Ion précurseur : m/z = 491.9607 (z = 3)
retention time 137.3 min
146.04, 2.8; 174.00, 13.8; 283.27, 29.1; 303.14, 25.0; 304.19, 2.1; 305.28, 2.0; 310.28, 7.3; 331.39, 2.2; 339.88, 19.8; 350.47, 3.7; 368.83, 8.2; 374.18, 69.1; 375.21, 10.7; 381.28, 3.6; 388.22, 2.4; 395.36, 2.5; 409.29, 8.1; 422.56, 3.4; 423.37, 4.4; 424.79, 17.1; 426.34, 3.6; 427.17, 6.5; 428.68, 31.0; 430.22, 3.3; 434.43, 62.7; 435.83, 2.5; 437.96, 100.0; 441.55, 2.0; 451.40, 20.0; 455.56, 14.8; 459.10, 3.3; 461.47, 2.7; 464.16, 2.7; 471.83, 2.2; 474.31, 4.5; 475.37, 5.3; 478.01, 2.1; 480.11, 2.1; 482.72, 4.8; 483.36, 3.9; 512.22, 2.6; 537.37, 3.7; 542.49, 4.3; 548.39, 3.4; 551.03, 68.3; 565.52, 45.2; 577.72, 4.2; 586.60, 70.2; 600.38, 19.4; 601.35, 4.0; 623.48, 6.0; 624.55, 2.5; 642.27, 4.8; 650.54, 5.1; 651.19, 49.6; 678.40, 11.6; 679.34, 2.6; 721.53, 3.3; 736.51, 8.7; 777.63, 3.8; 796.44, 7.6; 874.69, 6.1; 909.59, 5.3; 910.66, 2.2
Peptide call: (ac)-MEALIPVINK(tmtpro)
ID confidence: near certain
Runners-up: nothing close
Calculated mass: 1472.8597 Da; Error: +0.4 ppm; Cleavages seen: 8 of 9; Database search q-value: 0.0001; Protein match: Dynamin-1-like protein (Dnm1l, Q8K1M6); Location: 1-10; Species: Mus musculus; Observed mass: 1472.860 Da
Marked peaks:
146.04, 2.8 "?"; 174.00, 13.8 "b1"; 283.27, 29.1 "y2(2+)"; 303.14, 25.0 "b2"; 304.19, 2.1 "?"; 305.28, 2.0 "?"; 310.28, 7.3 "?"; 331.39, 2.2 "?"; 339.88, 19.8 "y3(2+)"; 350.47, 3.7 "?"; 368.83, 8.2 "?"; 374.18, 69.1 "b3"; 375.21, 10.7 "b3+i"; 381.28, 3.6 "?"; 388.22, 2.4 "?"; 395.36, 2.5 "?"; 409.29, 8.1 "?"; 422.56, 3.4 "?"; 423.37, 4.4 "?"; 424.79, 17.1 "?"; 426.34, 3.6 "?"; 427.17, 6.5 "?"; 428.68, 31.0 "?"; 430.22, 3.3 "?"; 434.43, 62.7 "?"; 435.83, 2.5 "?"; 437.96, 100.0 "y5(2+)"; 441.55, 2.0 "?"; 451.40, 20.0 "y1"; 455.56, 14.8 "b8(2+)"; 459.10, 3.3 "?"; 461.47, 2.7 "?"; 464.16, 2.7 "?"; 471.83, 2.2 "?"; 474.31, 4.5 "?"; 475.37, 5.3 "?"; 478.01, 2.1 "?"; 480.11, 2.1 "?"; 482.72, 4.8 "?"; 483.36, 3.9 "?"; 512.22, 2.6 "?"; 537.37, 3.7 "?"; 542.49, 4.3 "?"; 548.39, 3.4 "y2-17"; 551.03, 68.3 "y7(2+)"; 565.52, 45.2 "y2"; 577.72, 4.2 "?"; 586.60, 70.2 "y8(2+)"; 600.38, 19.4 "b5"; 601.35, 4.0 "b5+i"; 623.48, 6.0 "?"; 624.55, 2.5 "?"; 642.27, 4.8 "?"; 650.54, 5.1 "?"; 651.19, 49.6 "y9(2+)"; 678.40, 11.6 "y3"; 679.34, 2.6 "?"; 721.53, 3.3 "?"; 736.51, 8.7 "?"; 777.63, 3.8 "y4"; 796.44, 7.6 "b7"; 874.69, 6.1 "y5"; 909.59, 5.3 "b8"; 910.66, 2.2 "b8+i"

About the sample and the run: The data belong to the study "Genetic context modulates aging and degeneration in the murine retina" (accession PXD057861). Origin (species): Mus musculus. Sample conditions: material: retina; mixed conditions: nine mouse strains at 4, 12 and 18 months, both sexes, plus pooled carrier channel. The digesting enzyme was trypsin. Fragmentation: CID; instrument: Orbitrap Eclipse. Fragment tolerance: 0.5 m/z.